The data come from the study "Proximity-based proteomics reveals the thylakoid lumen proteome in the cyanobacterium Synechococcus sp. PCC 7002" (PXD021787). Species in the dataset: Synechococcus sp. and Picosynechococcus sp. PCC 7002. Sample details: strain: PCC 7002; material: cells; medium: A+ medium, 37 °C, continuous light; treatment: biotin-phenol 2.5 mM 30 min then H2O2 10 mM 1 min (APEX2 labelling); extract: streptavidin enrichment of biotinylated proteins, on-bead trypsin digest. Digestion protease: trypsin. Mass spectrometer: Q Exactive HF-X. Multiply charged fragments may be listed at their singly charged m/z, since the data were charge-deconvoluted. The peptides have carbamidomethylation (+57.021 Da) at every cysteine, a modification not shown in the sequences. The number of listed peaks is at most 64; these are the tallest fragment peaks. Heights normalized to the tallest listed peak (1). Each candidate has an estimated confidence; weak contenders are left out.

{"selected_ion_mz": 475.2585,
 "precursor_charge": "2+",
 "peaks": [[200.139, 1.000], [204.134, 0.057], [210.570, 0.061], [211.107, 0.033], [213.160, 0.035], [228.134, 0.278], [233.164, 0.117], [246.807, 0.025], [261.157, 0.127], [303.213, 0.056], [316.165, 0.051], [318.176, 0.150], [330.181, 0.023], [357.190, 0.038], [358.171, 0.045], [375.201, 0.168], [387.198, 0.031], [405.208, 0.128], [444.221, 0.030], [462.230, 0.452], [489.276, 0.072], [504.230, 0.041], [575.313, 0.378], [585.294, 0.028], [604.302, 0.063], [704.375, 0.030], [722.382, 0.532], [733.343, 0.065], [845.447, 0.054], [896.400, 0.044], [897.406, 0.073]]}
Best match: NLFLGSGGGK - high, 99%
PTMs: none
Precursor error: -0.5 ppm
Matched intensity: 81%
Backbone bonds with an ion: 7 of 9
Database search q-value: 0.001
From protein: Phycobiliprotein ApcE (apcE, O68973)
Precursor neutral mass: 948.502 Da
Order not shown by the fragments: N1-L2, G9-K10
Ions assigned: a2+ at 200.139, y8+ at 722.382, y6+ at 462.230, y7+ at 575.313, b2+ at 228.134, b3+ at 375.201, y4+ at 318.176, y5+ at 405.208, y3+ at 261.157, y2+ at 204.134, b3-NH3+ at 358.171, b3-H2O+ at 357.190, b2-NH3+ at 211.107, y5-H2O+ at 387.198, y6-H2O+ at 444.221, y8-H2O+ at 704.375